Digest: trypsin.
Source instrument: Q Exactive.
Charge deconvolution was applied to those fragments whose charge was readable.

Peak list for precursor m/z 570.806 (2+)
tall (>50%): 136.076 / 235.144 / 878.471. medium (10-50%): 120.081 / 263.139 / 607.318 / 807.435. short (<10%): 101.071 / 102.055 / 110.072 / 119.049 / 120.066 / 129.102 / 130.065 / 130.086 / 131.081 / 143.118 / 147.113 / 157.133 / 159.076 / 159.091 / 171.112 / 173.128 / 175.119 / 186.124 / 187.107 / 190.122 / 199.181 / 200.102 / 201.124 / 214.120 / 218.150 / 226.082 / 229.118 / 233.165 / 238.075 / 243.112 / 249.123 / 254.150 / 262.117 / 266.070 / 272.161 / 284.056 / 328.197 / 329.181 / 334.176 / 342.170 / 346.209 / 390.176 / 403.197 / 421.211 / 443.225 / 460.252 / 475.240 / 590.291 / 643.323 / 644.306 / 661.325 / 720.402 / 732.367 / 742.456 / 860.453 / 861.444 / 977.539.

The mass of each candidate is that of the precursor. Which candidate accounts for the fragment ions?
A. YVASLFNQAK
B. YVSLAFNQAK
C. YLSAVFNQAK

Option A: YVASLFNQAK. Matches among the b and y ions: 12 for A, 8 for B and 6 for C.

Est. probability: 0.99
Identified fragments: 147.113 [y1]; 218.150 [y2]; 346.209 [y3]; 460.252 [y4]; 607.318 [y5]; 720.402 [y6]; 807.435 [y7]; 878.471 [y8]; 977.539 [y9]; 263.139 [b2]; 334.176 [b3]; 421.211 [b4]; 129.102 [y1-18]; 130.086 [y1-17]; 201.124 [y2-17]; 328.197 [y3-18]; 329.181 [y3-17]; 443.225 [y4-17]; 590.291 [y5-17]; 861.444 [y8-17]; 403.197 [b4-18]; 235.144 [a2]; 131.081 [int AS-28]; 143.118 [int VA-28]; 159.076 [int AS]; 171.112 [int VA]; 200.102 [int QA]; 254.150 [int ASL-18]; 262.117 [int FN]; 272.161 [int ASL]; 390.176 [int FNQ]; 101.071 [Q immonium]; 120.081 [F immonium]; 136.076 [Y immonium]